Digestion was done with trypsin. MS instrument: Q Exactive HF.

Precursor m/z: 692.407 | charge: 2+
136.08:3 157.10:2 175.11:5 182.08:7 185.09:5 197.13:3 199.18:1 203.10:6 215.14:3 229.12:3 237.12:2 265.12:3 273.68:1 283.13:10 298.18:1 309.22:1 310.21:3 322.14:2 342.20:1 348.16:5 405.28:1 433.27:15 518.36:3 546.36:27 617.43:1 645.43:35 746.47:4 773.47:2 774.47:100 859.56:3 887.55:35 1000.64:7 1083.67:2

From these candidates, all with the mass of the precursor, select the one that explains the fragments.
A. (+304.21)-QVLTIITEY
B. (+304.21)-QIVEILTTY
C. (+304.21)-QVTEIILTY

The peptide is (+304.21)-QIVEILTTY (B). The counts of b and y ions that match are 5 for A, 8 for B and 3 for C.

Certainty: firm, 99%
Annotated peaks: {"136.08": "imm(Y)", "175.11": "internal TT-CO", "182.08": "y1", "185.09": "internal TT-H2O", "197.13": "internal LT-H2O", "203.10": "internal TT", "215.14": "internal LT", "229.12": "internal VE", "265.12": "y2-H2O", "283.13": "y2", "342.20": "internal IVE", "405.28": "a1", "433.27": "b1", "518.36": "a2", "546.36": "b2", "617.43": "a3", "645.43": "b3", "746.47": "a4", "774.47": "b4", "859.56": "a5", "887.55": "b5", "1000.64": "b6", "1083.67": "b7-H2O"}